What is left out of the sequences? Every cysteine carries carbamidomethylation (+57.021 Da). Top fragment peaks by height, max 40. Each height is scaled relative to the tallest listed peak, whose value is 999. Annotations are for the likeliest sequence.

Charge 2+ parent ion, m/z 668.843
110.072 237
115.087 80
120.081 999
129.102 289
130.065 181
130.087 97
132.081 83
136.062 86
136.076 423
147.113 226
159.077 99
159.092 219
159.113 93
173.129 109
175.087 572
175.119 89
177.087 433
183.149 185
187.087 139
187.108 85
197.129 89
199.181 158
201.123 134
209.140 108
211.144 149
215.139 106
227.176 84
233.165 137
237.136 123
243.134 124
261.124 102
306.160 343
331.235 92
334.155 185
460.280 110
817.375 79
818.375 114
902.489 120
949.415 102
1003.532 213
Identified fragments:
imm F: 120.081
y1-H2O: 129.102
y1-NH3: 130.087
y1: 147.113
imm W: 159.092
y2-NH3: 201.123
a2: 306.160
y3: 331.235
b2: 334.155
y4: 460.280
y8: 902.489
y9: 1003.532
Interpretation: FWTAEEIELAK [0.99]
Modified residues: none
Molecular formula: C63H93N13O19
Monoisotopic mass: 1335.6711 Da
Matched intensity: 41%
Bonds covered: 5 of 10
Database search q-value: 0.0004
Observed mass: 1335.671 Da
Cleavage: one end was not made by the enzyme

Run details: The sample originates from Saccharomyces cerevisiae. Yeast grown in YPD to OD600 1.0; bead-beater lysis; anti-FLAG or IgG bead pull-down of tagged bait; on-bead reduction, alkylation, trypsin digestion; C18 desalting; nanoLC (PepMap C18, 70 min gradient) on Q Exactive HF, DDA; Proteome Discoverer search with phosphosites. Sample conditions: material: affinity-purified protein complexes from cell lysate; medium: YPD rich medium; time: grown to OD600 1.0; extract: anti-FLAG or IgG bead affinity purification, on-bead trypsin digest. Proteolytic enzyme: trypsin. For these measurements the instrument was Q Exactive HF and fragmentation was done by HCD.